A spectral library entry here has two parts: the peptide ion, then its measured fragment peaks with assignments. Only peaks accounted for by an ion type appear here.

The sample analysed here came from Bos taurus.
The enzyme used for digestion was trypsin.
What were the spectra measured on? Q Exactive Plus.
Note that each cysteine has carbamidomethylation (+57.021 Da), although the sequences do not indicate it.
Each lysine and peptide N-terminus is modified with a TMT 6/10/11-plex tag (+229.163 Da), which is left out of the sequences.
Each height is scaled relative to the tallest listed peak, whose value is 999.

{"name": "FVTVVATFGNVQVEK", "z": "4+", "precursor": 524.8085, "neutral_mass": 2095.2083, "peaks": [[101.071, 136, "imm(Q)"], [120.081, 999, "imm(F)"], [172.072, 117, "int(GN)"], [183.112, 121, "int(VT-H2O)"], [201.123, 80, "int(VT)"], [205.097, 88, "int(FG)"], [221.129, 139, "int(TF-CO)"], [228.134, 86, "int(VQ)"], [230.170, 724, "cleaved tag"], [231.114, 125, "int(TF-H2O)"], [244.157, 98, "y(2)-H2O++"], [249.123, 90, "int(TF)"], [271.139, 84, "int(GNV)"], [319.139, 123, "int(FGN)"], [349.245, 74, "a(1)"], [376.275, 576, "y(1)"], [377.238, 258, "b(1)"], [476.305, 262, "b(2)"], [487.305, 131, "y(2)-H2O"], [505.317, 869, "y(2)"], [549.358, 75, "a(3)"], [559.343, 380, "b(3)-H2O"], [577.355, 753, "b(3)"], [604.385, 491, "y(3)"], [648.429, 79, "a(4)"], [658.414, 213, "b(4)-H2O"], [676.421, 753, "b(4)"], [715.418, 137, "y(4)-NH3"], [732.444, 182, "y(4)"], [775.493, 325, "b(5)"], [846.526, 137, "b(6)"]]}
Match confidence: 0.99

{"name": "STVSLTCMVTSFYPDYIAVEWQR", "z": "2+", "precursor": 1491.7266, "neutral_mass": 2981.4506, "peaks": [[136.076, 164, "imm(Y)"], [159.091, 142, "imm(W)"], [175.119, 365, "y(1)"], [230.170, 583, "cleaved tag"], [286.150, 185, "y(2)-NH3"], [317.200, 227, "b(1)"], [390.252, 235, "a(2)"], [418.249, 649, "b(2)"], [489.254, 308, "y(3)"], [489.322, 171, "a(3)"], [517.315, 619, "b(3)"], [586.338, 200, "b(4)-H2O"], [604.351, 999, "b(4)"], [618.296, 258, "y(4)"], [689.435, 216, "a(5)"], [699.427, 193, "b(5)-H2O"], [717.442, 180, "b(5)"], [818.482, 309, "b(6)"], [950.512, 174, "a(7)"], [978.509, 319, "b(7)"], [1064.543, 547, "y(8)"], [1109.560, 182, "b(8)"], [1208.623, 244, "b(9)"], [1276.612, 368, "y(10)"], [1439.696, 195, "y(11)"]]}
Match confidence: 0.99

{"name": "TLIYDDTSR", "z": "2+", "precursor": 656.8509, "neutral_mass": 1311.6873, "peaks": [[112.087, 155, "imm(R-NH3)"], [136.076, 300, "imm(Y)"], [158.092, 216, "y(1)-NH3"], [175.119, 647, "y(1)"], [189.087, 64, "int(TS)"], [230.170, 999, "cleaved tag"], [245.123, 106, "y(2)-NH3"], [262.151, 74, "y(2)"], [279.098, 43, "int(YD)"], [303.222, 145, "a(1)"], [331.217, 335, "b(1)"], [345.191, 71, "y(3)-H2O"], [363.197, 592, "y(3)"], [416.305, 87, "a(2)"], [444.300, 346, "b(2)"], [460.214, 93, "y(4)-H2O"], [478.223, 315, "y(4)"], [529.387, 89, "a(3)"], [557.385, 337, "b(3)"], [593.253, 45, "y(5)"], [647.846, 67, "precursor-H2O++"], [720.444, 106, "b(4)"], [835.473, 182, "b(5)"], [950.502, 213, "b(6)"], [982.481, 111, "y(8)"]]}
Match confidence: 0.99

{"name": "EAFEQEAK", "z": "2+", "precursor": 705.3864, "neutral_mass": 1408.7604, "peaks": [[101.071, 47, "imm(Q)"], [120.081, 62, "imm(F)"], [230.170, 999, "cleaved tag"], [331.216, 87, "a(1)"], [359.212, 145, "b(1)"], [376.274, 244, "y(1)"], [402.252, 59, "a(2)"], [430.248, 112, "b(2)"], [447.311, 82, "y(2)"], [549.319, 27, "a(3)"], [576.355, 31, "y(3)"], [577.318, 73, "b(3)"], [687.376, 36, "y(4)-NH3"], [833.449, 50, "y(5)"], [834.422, 54, "b(5)"], [935.463, 33, "a(6)"], [963.449, 57, "b(6)"], [980.502, 49, "y(6)"], [1034.486, 40, "b(7)"], [1051.564, 35, "y(7)"]]}
Match confidence: 0.99

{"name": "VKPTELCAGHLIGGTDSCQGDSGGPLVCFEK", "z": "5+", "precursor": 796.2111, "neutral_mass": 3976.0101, "peaks": [[101.071, 87, "imm(Q)"], [110.071, 480, "imm(H)"], [120.081, 207, "imm(F)"], [133.043, 255, "imm(C(cam))"], [155.081, 95, "int(GP)"], [183.149, 355, "int(PL-CO)"], [211.144, 180, "int(PL)"], [230.170, 395, "cleaved tag"], [289.094, 58, "int(CQ)"], [310.212, 59, "int(PLV)"], [376.275, 623, "y(1)"], [406.712, 75, "y(4)++"], [505.317, 417, "y(2)"], [507.323, 131, "b(5)++"], [517.962, 386, "b(10)+++"], [555.656, 222, "b(11)+++"], [561.315, 126, "y(7)++"], [563.863, 67, "b(6)++"], [593.349, 164, "b(12)+++"], [643.880, 73, "b(7)++"], [652.386, 464, "y(3)"], [679.398, 81, "b(8)++"], [703.390, 209, "b(16)+++"], [707.909, 387, "b(9)++"], [732.402, 137, "b(17)+++"], [776.436, 460, "b(10)++"], [785.747, 71, "b(18)+++"], [812.415, 999, "y(4)"], [828.435, 69, "b(19)+++"], [832.982, 263, "b(11)++"], [885.779, 140, "b(21)+++"], [889.523, 253, "b(12)++"], [911.484, 306, "y(5)"], [918.027, 61, "b(13)++"], [952.810, 115, "b(24)+++"], [1054.577, 89, "b(16)++"], [1089.578, 58, "b(17)-NH3++"], [1121.624, 97, "y(7)"]]}
Match confidence: 0.99

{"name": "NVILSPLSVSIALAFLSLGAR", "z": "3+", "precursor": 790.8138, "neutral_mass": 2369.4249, "peaks": [[120.081, 283, "imm(F)"], [158.092, 74, "y(1)-NH3"], [173.128, 124, "int(LS-CO)"], [175.119, 228, "y(1)"], [183.113, 71, "int(LS-H2O)"], [183.149, 202, "int(PL-CO)"], [201.122, 131, "int(LS)"], [211.144, 107, "int(PL)"], [219.111, 78, "int(AF)"], [230.170, 176, "cleaved tag"], [280.165, 450, "int(LSP-H2O)"], [286.149, 94, "y(3)-NH3"], [298.175, 176, "int(LSP)"], [303.177, 206, "y(3)"], [344.211, 89, "b(1)"], [416.261, 153, "y(4)"], [443.280, 314, "b(2)"], [503.291, 336, "y(5)"], [556.365, 440, "b(3)"], [616.376, 175, "y(6)"], [669.448, 471, "b(4)"], [738.468, 329, "b(5)-H2O"], [739.460, 155, "b(5)-NH3"], [756.480, 999, "b(5)"], [763.444, 433, "y(7)"], [834.479, 473, "y(8)"], [947.563, 429, "y(9)"], [966.608, 202, "b(7)"], [1018.602, 436, "y(10)"], [1035.635, 198, "b(8)-H2O"], [1053.643, 114, "b(8)"], [1131.677, 115, "y(11)"], [1218.709, 217, "y(12)"], [1221.734, 192, "b(10)-H2O"], [1222.722, 85, "b(10)-NH3"]]}
Match confidence: 0.99